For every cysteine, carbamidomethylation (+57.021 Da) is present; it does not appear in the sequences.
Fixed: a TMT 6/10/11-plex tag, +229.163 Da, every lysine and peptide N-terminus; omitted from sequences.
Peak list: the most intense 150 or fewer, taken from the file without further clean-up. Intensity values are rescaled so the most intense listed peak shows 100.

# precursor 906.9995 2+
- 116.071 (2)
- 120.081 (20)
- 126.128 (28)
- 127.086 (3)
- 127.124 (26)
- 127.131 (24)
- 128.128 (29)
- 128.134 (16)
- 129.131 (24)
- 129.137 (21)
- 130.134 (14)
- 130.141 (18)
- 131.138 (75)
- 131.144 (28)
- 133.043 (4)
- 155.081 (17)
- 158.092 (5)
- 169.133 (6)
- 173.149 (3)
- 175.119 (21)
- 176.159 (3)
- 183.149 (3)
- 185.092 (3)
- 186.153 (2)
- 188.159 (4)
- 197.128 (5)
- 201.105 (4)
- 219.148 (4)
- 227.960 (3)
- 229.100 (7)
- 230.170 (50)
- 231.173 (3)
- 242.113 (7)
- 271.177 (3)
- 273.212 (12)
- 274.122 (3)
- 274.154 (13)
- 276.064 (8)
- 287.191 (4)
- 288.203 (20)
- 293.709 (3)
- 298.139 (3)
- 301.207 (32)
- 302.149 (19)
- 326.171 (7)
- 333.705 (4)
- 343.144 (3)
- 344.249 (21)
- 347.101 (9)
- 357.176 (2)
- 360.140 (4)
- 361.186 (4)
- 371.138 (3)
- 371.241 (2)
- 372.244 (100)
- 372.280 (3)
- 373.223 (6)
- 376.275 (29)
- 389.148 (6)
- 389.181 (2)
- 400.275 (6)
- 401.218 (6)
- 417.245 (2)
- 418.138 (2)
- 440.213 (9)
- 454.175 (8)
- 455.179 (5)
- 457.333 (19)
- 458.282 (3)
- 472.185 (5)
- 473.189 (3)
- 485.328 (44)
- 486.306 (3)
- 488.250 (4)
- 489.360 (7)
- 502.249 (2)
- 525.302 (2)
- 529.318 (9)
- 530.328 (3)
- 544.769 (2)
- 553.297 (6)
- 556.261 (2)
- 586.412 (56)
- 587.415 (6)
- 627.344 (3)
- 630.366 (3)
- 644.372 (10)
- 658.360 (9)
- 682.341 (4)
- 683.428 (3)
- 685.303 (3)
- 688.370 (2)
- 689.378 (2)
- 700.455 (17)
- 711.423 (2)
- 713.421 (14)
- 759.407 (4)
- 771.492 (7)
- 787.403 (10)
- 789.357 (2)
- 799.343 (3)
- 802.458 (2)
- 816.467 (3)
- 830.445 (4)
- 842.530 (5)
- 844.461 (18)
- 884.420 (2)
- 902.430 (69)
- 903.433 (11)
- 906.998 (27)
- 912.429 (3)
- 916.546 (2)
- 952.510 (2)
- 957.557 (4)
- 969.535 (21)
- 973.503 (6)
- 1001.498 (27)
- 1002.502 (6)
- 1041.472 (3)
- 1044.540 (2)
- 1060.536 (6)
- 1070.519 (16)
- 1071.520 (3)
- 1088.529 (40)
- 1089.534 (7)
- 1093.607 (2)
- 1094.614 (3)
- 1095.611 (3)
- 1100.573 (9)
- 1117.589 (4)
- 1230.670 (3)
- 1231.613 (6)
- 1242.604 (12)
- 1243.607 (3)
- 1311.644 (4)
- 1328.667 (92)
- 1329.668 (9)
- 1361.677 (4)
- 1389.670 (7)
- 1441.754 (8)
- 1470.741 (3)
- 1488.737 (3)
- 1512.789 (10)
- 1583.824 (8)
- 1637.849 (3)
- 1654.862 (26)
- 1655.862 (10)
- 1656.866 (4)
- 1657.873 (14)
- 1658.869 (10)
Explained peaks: 126.128 (tag reporter); 127.124 (tag reporter); 127.131 (tag reporter); 128.128 (tag reporter); 128.134 (tag reporter); 129.131 (tag reporter); 129.137 (tag reporter); 130.134 (tag reporter); 130.141 (tag reporter); 131.138 (tag reporter); 131.144 (tag reporter); 158.092 (y1-NH3); 175.119 (y1); 230.170 (whole tag); 231.173 (whole tag isotope); 271.177 (y2-NH3); 273.212 (a1); 288.203 (y2); 301.207 (b1); 326.171 (int PVE); 344.249 (a2); 357.176 (int ENI); 360.140 (int PMM); 372.244 (b2); 417.245 (y3); 440.213 (int PVEN); 457.333 (a3); 485.328 (b3); 530.328 (y4); 553.297 (int PVENI); 556.261 (int PMMPV); 627.344 (y5-NH3); 644.372 (y5); 682.341 (int PVENIE); 685.303 (int PMMPVE); 713.421 (b5); 816.467 (a6); 844.461 (b6); 906.998 (prec++); 952.510 (y8-NH3); 969.535 (y8); 1100.573 (y9); 1231.613 (y10); 1311.644 (y11-NH3); 1328.667 (y11); 1329.668 (y11 isotope); 1441.754 (y12); 1512.789 (y13)
Putative peptide: AAIPMMPVENIEIR [confident]
Monoisotopic mass: 1811.9841 Da
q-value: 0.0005
Measured neutral mass: 1811.984 Da
Cleavage: one end was not made by the enzyme
Order not shown by the fragments: P7-E9

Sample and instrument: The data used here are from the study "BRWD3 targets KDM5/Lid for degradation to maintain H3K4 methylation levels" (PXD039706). The biological material was derived from Drosophila melanogaster. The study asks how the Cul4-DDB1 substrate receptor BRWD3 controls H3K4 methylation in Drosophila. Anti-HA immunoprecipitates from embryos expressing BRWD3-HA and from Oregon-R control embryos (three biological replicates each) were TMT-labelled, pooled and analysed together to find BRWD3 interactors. Conditions of this sample: material: embryos; time: 18-24 h after egg laying; extract: anti-HA immunoprecipitation; mixed conditions: BRWD3-HA IP and Oregon-R control IP, 3 replicates each. Cleaved with trypsin. For these measurements the instrument was Orbitrap Fusion and fragmentation was done by HCD.